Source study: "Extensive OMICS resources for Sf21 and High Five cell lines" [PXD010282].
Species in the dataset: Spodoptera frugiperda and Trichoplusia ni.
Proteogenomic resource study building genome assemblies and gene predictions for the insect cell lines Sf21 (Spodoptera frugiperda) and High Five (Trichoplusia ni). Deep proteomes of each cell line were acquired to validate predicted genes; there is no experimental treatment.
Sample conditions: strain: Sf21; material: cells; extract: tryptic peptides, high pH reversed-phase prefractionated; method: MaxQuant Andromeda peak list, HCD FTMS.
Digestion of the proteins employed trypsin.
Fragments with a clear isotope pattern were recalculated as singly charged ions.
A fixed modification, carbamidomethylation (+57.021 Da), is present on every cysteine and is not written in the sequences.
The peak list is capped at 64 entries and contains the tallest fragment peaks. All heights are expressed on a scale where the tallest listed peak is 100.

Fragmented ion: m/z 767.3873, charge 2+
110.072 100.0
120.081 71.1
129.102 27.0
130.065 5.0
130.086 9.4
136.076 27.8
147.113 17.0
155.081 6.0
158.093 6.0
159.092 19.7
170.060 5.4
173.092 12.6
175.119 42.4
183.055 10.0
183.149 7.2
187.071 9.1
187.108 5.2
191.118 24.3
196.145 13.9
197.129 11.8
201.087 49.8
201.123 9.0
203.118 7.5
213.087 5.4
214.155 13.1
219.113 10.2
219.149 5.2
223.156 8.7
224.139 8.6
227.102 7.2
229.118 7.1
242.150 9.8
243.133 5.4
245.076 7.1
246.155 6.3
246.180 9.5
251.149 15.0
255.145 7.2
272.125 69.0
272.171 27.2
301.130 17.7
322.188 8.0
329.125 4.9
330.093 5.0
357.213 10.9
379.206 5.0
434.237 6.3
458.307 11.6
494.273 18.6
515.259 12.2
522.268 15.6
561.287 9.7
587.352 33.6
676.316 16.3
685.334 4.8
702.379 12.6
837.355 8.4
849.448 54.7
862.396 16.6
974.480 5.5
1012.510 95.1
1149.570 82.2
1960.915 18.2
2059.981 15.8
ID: AEALHYFDELVAR
Estimated confidence: very strong, 99%
Modifications: none | Elemental formula: C70H104N18O21 | Bonds covered: 10 of 12
Ion assignments:
110.072	H immonium
1012.510	y8
1149.570	y9
120.081	F immonium
272.125	b3
849.448	y7
201.087	b2
175.119	y1
587.352	y5
136.076	Y immonium
494.273	a5
301.130	HY internal
522.268	b5
251.149	LH internal
173.092	a2
702.379	y6
458.307	y4
561.287	LHYF internal
223.156	LH-CO internal
322.188	ALH internal
245.076	DE internal
246.155	y2
158.093	y1-NH3
243.133	EL internal
685.334	b6